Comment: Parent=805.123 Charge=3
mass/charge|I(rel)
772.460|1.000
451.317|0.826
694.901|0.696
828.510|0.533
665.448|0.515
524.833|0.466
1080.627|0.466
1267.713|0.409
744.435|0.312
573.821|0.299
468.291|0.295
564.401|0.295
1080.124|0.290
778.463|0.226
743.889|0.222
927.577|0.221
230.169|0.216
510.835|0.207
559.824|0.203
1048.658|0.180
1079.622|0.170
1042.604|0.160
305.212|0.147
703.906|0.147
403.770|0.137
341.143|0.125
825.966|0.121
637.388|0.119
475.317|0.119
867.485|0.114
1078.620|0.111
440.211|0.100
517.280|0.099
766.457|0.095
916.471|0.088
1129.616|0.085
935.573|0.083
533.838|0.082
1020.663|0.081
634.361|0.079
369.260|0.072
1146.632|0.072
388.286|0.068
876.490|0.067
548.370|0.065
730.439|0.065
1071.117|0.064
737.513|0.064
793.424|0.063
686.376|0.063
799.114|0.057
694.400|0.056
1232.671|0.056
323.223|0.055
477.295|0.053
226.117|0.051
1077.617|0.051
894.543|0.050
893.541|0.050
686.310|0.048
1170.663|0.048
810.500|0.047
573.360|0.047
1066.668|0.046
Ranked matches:
1. [TMTpro]-K[TMTpro]S[Phospho]ELPQDVYTIK[TMTpro] (prob. 0.99)
Modifications: a TMTpro tag on the N-terminus, a TMTpro tag on K1, phosphorylation on S2 and a TMTpro tag on K12
Chemical formula: C88[13C]21H181N18[15N]6O33P
Bonds covered: 10 of 11
Order not fixed by the main ion series: S2-E3
Peak labels: 226.117 PQ internal, 305.212 whole tag, 341.143 PQD internal, 369.260 b1++, 403.770 b2-H3PO4++, 440.211 PQDV internal, 451.317 y1, 468.291 b3-H3PO4++, 517.280 b3++, 524.833 b4-H3PO4++, 564.401 y2, 573.360 b5-H3PO4++, 573.821 b4++, 634.361 y8++, 637.388 b6-H3PO4++, 665.448 y3, 686.376 b6++, 694.901 b7-H3PO4++, 737.513 b1, 743.889 b7++, 744.435 b8-H3PO4++, 772.460 prec-H3PO4+++, 793.424 b8++, 799.114 prec-H2O+++, 810.500 y4-H2O, 825.966 b9-H3PO4++, 828.510 y4, 876.490 b10-H3PO4++, 916.471 b10-H2O++, 927.577 y5, 935.573 b3-H3PO4, 1042.604 y6, 1048.658 b4-H3PO4, 1129.616 b4-NH3, 1146.632 b4, 1170.663 y7, 1267.713 y8

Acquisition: Digestion of the proteins employed trypsin. Fragmentation | HCD.